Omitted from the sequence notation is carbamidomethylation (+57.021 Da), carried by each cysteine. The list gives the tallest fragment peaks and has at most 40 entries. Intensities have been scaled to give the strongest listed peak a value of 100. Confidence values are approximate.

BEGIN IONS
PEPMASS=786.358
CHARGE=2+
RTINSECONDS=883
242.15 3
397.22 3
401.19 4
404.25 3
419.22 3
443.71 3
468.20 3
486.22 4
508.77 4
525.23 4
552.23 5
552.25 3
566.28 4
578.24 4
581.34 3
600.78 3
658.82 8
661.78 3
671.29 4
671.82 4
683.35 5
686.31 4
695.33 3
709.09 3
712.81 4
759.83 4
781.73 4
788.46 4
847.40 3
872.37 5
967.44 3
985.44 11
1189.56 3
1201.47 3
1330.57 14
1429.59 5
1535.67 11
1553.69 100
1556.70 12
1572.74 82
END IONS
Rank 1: QIEDTTSDYDKEK (very likely)
Chemical formula: C65H102N16O29
Theoretical neutral mass: 1570.6999 Da
Matched intensity: 14%
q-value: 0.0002
Source protein: Chaperonin GroEL (groEL, B8H163)
Location: 352-364
Neutral mass: 1570.701 Da
Order not fixed by the main ion series: Q1-I2, E3-D4, T6-D10, K11-K13
Fragment matches: 404.25: y3 | 985.44: y8 | 1330.57: y11 | 242.15: b2 | 486.22: b4 | 967.44: y8-H2O | 468.20: b4-H2O | 671.29: b6-NH3 | 872.37: b8-H2O

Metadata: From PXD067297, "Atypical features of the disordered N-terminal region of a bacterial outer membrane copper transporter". Sample organism: Caulobacter vibrioides NA1000. Sample details: strain: NA1000; medium: PYE. For digestion, trypsin was used. Acquisition instrument: timsTOF Pro.